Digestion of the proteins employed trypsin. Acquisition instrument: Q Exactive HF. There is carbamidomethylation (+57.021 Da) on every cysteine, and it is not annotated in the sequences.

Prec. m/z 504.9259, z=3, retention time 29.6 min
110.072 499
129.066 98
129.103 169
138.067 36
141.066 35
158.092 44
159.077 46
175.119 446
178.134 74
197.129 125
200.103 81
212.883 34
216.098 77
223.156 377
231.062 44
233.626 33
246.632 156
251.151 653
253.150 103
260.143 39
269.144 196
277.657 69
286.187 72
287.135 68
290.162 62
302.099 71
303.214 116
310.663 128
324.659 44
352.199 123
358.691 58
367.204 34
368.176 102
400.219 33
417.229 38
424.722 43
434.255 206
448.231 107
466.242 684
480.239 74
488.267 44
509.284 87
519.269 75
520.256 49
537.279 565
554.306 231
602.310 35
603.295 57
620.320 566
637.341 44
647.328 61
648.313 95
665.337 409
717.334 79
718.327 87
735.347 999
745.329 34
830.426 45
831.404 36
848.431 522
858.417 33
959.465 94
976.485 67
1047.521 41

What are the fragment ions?
* 175.119 = y1 +R
* 303.214 = y2 +K
* 434.255 = y3 +M
* 253.150 = y4²⁺ +A
* 620.320 = y5 +D
* 310.663 = y5²⁺
* 735.347 = y6 +D
* 368.176 = y6²⁺
* 848.431 = y7 +I
* 424.722 = y7²⁺
* 976.485 = y8 +Q
* 1047.521 = y9 +A
* 251.151 = b2 +HL
* 352.199 = b3 +T
* 466.242 = b4 +N
* 233.626 = b4²⁺
* 537.279 = b5 +A
* 269.144 = b5²⁺
* 665.337 = b6 +Q
* 158.092 = y1-NH3
* 286.187 = y2-NH3
* 417.229 = y3-NH3
* 488.267 = y4-NH3
* 602.310 = y5-H2O
* 603.295 = y5-NH3
* 717.334 = y6-H2O
* 718.327 = y6-NH3
* 830.426 = y7-H2O
* 831.404 = y7-NH3
* 959.465 = y8-NH3
* 480.239 = y8-NH3²⁺
* 448.231 = b4-H2O
* 519.269 = b5-H2O
* 520.256 = b5-NH3
* 647.328 = b6-H2O
* 648.313 = b6-NH3
* 324.659 = b6-NH3²⁺
* 223.156 = a2
* 509.284 = a5
* 637.341 = a6
* 200.103 = int. AQ
* 216.098 = int. TN
* 231.062 = int. DD
* 260.143 = int. MK
* 287.135 = int. TNA
* 302.099 = int. DDA
* 400.219 = int. LTNA
* 110.072 = immonium H

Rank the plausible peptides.
HLTNAQIDDAMKR
Confidence: 99%

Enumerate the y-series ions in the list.
y1, y2, y3, y4, y5, y6, y7, y8 and y9.

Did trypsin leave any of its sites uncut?
Missed cleavages: 1; C-terminal to K12.